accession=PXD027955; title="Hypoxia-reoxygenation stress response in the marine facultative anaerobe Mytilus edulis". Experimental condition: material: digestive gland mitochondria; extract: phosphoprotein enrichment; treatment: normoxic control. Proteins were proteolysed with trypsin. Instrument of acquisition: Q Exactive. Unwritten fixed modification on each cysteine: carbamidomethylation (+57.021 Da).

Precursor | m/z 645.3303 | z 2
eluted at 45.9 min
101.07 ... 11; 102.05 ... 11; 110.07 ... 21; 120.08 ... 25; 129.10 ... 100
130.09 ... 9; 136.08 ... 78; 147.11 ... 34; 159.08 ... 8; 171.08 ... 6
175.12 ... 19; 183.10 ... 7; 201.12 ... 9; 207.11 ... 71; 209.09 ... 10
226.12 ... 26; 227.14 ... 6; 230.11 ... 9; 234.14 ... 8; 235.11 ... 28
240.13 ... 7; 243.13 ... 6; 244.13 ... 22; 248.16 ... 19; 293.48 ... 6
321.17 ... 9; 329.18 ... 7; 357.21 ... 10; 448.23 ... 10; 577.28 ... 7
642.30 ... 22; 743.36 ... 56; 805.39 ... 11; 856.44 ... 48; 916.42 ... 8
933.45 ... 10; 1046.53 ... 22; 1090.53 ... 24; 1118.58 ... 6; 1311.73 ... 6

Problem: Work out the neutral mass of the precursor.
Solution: The calculation (m/z − 1.00728) × 2 returns 1288.646 Da.

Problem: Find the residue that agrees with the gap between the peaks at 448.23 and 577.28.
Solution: Difference 129.05, in line with glutamate (E) (residue mass 129.04).

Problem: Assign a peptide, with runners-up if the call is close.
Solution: DKIQEVEAETK - confident

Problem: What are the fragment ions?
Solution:
129.10 y(1)-H2O
147.11 y(1)
226.12 b(2)-H2O
244.13 b(2)
1046.53 y(9)
248.16 y(2)
102.05 immonium E
101.07 immonium Q
805.39 y(7)
357.21 b(3)
448.23 y(4)
933.45 y(8)
130.09 y(1)-NH3
916.42 y(8)-NH3
577.28 y(5)